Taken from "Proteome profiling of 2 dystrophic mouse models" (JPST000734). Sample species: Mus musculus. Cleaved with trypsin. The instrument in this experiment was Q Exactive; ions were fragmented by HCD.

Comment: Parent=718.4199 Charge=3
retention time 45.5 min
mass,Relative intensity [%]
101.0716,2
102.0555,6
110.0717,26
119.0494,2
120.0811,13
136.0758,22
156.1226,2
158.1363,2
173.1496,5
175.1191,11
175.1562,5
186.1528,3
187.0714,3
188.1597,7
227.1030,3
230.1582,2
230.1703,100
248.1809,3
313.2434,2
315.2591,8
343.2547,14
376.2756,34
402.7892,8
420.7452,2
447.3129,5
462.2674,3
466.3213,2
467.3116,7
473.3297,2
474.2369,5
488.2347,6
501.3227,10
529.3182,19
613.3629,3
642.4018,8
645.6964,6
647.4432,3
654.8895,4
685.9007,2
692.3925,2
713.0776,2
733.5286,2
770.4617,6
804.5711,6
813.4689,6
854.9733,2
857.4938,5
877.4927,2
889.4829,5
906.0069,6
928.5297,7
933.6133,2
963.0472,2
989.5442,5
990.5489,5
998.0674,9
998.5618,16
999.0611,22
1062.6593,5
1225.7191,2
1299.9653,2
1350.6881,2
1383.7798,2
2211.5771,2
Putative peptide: [TMT6plex]-LGELQSAYEEAK[TMT6plex]K[TMT6plex]
P(correct): 0.99
Alternatives: none close
Chemical formula: C88[13C]12H164N19[15N]3O29
Theoretical neutral mass: 2152.2348 Da
Matched intensity: 59%
Backbone bonds with an ion: 12 of 12
Source protein: Myosin XVIIIb (Myo18b, E9PV66)
Residues: 1597-1609
Neutral mass: 2152.238 Da
Order taken from the database: none
Fragment annotation: y1 = 376.28, y2 = 733.53, y3 = 804.57, y3++ = 402.79, y4 = 933.61, y4++ = 467.31, y5 = 1062.66, y6 = 1225.72, y6++ = 613.36, y8 = 1383.78, y8++ = 692.39, y11++ = 877.49, y12++ = 906.01, b1 = 343.25, b3 = 529.32, b4 = 642.40, b5 = 770.46, b6 = 857.49, b7 = 928.53, b12++ = 889.48, a1 = 315.26, a3 = 501.32, imm(Q) = 101.07, imm(E) = 102.06, imm(Y) = 136.08, tag ion = 230.17